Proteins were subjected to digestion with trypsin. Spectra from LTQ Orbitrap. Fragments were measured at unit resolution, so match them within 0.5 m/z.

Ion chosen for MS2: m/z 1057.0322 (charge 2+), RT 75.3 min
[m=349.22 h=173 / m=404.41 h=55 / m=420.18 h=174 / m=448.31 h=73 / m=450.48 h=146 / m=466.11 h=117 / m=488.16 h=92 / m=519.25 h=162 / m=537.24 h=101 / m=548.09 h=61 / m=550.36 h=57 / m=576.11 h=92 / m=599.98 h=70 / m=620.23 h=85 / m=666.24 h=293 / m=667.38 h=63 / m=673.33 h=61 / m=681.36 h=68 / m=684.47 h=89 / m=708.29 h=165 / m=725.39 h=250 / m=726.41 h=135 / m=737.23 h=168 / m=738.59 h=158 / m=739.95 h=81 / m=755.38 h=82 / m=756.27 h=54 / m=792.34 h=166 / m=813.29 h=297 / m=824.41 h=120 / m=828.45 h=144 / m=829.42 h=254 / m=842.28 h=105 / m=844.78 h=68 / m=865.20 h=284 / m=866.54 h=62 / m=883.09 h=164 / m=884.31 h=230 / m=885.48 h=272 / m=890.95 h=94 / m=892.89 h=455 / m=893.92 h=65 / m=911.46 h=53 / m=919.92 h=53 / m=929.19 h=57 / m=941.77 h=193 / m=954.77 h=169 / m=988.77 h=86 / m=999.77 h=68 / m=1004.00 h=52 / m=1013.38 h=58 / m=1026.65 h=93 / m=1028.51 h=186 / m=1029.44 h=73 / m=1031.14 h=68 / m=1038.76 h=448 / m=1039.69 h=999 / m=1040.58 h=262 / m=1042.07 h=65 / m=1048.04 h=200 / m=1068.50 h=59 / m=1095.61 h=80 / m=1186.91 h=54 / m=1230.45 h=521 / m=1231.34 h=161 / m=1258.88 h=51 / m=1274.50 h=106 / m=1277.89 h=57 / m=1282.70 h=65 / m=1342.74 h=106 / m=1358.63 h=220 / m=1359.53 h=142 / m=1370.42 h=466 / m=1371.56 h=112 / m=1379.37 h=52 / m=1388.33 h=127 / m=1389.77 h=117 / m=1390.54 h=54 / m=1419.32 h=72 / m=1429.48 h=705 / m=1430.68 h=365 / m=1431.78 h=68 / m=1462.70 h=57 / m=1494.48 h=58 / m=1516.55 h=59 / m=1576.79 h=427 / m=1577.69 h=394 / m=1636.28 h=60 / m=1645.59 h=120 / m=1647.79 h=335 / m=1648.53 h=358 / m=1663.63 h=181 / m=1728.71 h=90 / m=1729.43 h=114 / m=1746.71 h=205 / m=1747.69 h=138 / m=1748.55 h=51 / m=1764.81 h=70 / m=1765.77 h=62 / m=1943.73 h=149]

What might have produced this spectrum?
EGAAHAFAQYNLDQFTPVK(+6) (0.99)

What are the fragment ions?
y3	349.22
y6	725.39
y10	1230.45
y11	1358.63
y12	1429.48
y13	1576.79
y14	1647.79
y14++	824.41
y15++	892.89
b5	466.11
b6	537.24
b8	755.38
b14	1516.55
b15	1663.63
b16	1764.81
b16++	883.09
y6-NH3	708.29
b6-H2O	519.25
b7-H2O	666.24
b8-H2O	737.23
b15-H2O	1645.59
b16-H2O	1746.71
b18-NH3	1943.73
parent-H2O++	1048.04
b7-H2O iso1	667.38
y6 iso1	726.41
y10 iso1	1231.34
y11 iso1	1359.53
y13 iso1	1577.69
b16 iso1	1765.77

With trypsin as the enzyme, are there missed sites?
None.

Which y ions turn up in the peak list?
y3, y6, y10, y11, y12, y13, y14 and y15.